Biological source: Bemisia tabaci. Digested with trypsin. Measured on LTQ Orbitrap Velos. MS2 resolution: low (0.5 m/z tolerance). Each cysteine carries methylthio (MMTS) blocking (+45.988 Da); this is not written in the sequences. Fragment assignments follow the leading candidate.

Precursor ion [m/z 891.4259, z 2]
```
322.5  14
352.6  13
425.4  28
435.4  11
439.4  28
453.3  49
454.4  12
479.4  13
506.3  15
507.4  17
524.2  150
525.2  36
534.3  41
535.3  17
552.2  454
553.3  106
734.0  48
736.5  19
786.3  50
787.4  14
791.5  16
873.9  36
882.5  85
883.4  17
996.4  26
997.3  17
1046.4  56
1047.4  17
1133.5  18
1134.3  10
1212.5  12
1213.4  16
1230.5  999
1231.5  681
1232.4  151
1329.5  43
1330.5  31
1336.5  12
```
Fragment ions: b(4) (453.3), b(4) iso1 (454.4), a(5) (524.2), b(5)-H2O (534.3), b(5)-H2O iso1 (535.3), b(5) (552.2), b(5) iso1 (553.3), y(13)++ (734.0), y(7) (786.3), y(7) iso1 (787.4), precursor-H2O++ (882.5), b(9) (996.4), b(9) iso1 (997.3), y(9) (1046.4), y(9) iso1 (1047.4), y(11)-H2O (1212.5), y(11) (1230.5), y(11) iso1 (1231.5), y(12) (1329.5), y(12) iso1 (1330.5), b(12) (1336.5)
First choice: LSDHVPSPYPNEEAAR
Confidence in the match: 99%
Lower-ranked matches: none
Precursor error: -0.4 ppm; Bonds covered: 6 of 15; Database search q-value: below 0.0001; Source protein: Cytochrome c1 (BEMITA_LOCUS985, A0A9N9ZZY1); Species: Bemisia tabaci; Order not shown by the fragments: L1-D3, P6-S7, P8-Y9, P10-E12, E13-R16